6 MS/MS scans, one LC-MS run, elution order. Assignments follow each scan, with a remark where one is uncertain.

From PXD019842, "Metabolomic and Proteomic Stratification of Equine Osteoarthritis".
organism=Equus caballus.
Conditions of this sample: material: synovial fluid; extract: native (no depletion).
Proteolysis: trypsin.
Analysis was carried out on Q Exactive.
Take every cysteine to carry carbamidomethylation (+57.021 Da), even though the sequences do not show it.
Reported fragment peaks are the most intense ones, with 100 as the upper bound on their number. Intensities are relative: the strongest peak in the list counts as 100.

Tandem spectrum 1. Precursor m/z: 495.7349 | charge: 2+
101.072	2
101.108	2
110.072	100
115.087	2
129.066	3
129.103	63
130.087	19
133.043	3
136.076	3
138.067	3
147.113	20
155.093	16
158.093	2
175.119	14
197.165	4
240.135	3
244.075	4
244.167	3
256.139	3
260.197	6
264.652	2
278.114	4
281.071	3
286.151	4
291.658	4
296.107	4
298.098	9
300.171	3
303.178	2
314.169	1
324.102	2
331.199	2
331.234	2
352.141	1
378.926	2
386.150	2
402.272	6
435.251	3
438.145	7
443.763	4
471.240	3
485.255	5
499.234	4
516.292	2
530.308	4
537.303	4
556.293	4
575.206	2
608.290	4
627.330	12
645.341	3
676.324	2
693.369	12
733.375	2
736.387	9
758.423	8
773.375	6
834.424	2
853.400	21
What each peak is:
175.119 y(1) +R
303.178 y(2) +Q
530.308 y(4) +NI
693.369 y(5) +Y
853.400 y(6) +C
298.098 b(2) +HC
575.206 b(4) +YN
158.093 y(1)-NH3
286.151 y(2)-NH3
438.145 CYN internal
101.072 immonium Q
110.072 immonium H
133.043 immonium C(cam)
136.076 immonium Y
Plausible peptides:
#1 HCYNIQR | near certain, 99%

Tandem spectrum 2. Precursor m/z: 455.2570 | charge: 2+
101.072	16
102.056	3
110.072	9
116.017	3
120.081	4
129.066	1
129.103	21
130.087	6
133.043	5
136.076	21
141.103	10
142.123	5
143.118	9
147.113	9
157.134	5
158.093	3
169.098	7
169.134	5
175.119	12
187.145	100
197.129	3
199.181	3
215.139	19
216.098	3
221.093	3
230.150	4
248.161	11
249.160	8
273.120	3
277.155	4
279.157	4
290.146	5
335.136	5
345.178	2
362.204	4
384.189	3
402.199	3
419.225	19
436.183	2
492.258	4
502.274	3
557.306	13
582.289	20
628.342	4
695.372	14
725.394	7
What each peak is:
147.113 y(1) +K
362.204 y(3) +TN
419.225 y(4) +G
582.289 y(5) +Y
695.372 y(6) +I
215.139 b(2) +TL
129.103 y(1)-H2O
130.087 y(1)-NH3
345.178 y(3)-NH3
402.199 y(4)-NH3
197.129 b(2)-H2O
187.145 a(2)
216.098 TN internal
221.093 YG internal
249.160 IY-CO internal
273.120 GTN internal
277.155 IY internal
436.183 YGTN internal
136.076 immonium Y
Plausible peptides:
#1 TLIYGTNK | very likely, 85%

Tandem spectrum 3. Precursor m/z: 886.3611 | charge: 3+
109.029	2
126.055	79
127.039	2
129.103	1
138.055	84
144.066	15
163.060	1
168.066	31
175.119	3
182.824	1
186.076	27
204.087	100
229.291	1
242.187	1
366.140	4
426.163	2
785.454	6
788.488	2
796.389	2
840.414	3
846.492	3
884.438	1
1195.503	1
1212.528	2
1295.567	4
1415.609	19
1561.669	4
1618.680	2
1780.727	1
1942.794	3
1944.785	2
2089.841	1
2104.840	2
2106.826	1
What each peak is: no ion series assigned
Plausible peptides: no confident match

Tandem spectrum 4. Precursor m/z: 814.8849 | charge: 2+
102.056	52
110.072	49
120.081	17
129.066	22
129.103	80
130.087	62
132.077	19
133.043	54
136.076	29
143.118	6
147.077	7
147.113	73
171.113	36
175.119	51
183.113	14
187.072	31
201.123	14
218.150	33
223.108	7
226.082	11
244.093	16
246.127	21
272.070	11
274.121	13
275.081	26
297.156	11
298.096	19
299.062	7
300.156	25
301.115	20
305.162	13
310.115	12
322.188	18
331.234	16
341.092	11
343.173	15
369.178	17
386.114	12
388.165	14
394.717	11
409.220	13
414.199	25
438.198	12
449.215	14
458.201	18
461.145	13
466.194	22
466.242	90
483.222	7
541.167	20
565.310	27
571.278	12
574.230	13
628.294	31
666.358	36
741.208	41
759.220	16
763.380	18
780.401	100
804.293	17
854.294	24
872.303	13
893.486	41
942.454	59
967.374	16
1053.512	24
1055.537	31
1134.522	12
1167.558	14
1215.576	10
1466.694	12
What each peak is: no ion series assigned
Plausible peptides: no peptide assigned

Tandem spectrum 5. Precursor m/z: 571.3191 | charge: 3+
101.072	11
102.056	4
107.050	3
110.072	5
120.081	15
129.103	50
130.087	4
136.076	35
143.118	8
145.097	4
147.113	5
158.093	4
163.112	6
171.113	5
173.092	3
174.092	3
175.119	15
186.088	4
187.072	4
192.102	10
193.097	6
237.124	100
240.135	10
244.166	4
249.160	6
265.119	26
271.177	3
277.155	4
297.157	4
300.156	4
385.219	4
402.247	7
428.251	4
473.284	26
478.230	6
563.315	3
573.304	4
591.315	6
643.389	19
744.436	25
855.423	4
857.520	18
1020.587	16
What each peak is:
175.119 y(1) +R
402.247 y(3) +NL
473.284 y(4) +A
643.389 y(6) +AV
744.436 y(7) +T
857.520 y(8) +L
1020.587 y(9) +Y
265.119 b(2) +TY
855.423 b(7)
158.093 y(1)-NH3
271.177 y(2)-NH3
385.219 y(3)-NH3
237.124 a(2)
143.118 LG-CO internal
145.097 TA-CO internal
171.113 LG internal
173.092 TA internal
186.088 AN internal
187.072 GE internal
249.160 YL-CO internal
277.155 YL internal
300.156 LGE internal
428.251 LGEK internal
478.230 GEKY internal
102.056 immonium E
136.076 immonium Y
Plausible peptides:
#1 TYLGEKYLTAVANLR | near certain, 99%

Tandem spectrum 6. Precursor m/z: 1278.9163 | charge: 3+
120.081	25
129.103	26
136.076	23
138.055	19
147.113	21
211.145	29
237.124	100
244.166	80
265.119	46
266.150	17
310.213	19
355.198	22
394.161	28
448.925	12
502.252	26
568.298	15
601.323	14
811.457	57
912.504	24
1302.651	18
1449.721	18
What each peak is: no ion series assigned
Plausible peptides: no peptide assigned